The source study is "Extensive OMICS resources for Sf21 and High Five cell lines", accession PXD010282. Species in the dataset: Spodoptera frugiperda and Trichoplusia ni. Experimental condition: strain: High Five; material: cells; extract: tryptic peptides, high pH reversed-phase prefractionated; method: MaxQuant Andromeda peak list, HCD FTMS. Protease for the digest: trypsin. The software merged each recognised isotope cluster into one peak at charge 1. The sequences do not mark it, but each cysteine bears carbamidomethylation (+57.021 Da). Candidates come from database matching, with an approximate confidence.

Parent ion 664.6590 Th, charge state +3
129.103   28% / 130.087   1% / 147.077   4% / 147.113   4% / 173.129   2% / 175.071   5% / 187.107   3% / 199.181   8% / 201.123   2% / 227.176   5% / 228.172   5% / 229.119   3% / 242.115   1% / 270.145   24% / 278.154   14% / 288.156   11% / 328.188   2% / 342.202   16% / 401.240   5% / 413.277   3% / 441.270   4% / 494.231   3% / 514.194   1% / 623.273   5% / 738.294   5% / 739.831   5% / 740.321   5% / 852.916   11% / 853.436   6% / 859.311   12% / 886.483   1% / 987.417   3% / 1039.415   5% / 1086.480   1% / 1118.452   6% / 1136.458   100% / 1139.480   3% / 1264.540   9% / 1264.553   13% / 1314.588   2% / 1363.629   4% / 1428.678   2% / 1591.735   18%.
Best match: SSIILDVKPWDDETDMK
Confidence: about even
Other contenders: SSILLDVKPWDDETDMK, about even
The sequence fits with Ile and with Leu.
Neutral mass: 1990.955 Da
Identified fragments under the best match: 129.103 -> y1-H2O, 130.087 -> y1-NH3, 147.077 -> a2, 147.113 -> y1, 173.129 -> int(SI-CO), 175.071 -> b2, 199.181 -> int(II-CO), 201.123 -> int(SI), 227.176 -> int(II), 228.172 -> int(VK), 229.119 -> int(LD), 270.145 -> b3-H2O, 278.154 -> y2, 288.156 -> b3, 328.188 -> int(LDV), 342.202 -> int(ILD), 401.240 -> b4, 441.270 -> int(ILDV), 494.231 -> y4, 514.194 -> int(PWDD), 623.273 -> y5, 738.294 -> y6, 739.831 -> y12++, 852.916 -> y14++, 1039.415 -> y8, 1118.452 -> y9-H2O, 1136.458 -> y9, 1264.553 -> y10, 1363.629 -> y11, 1591.735 -> y13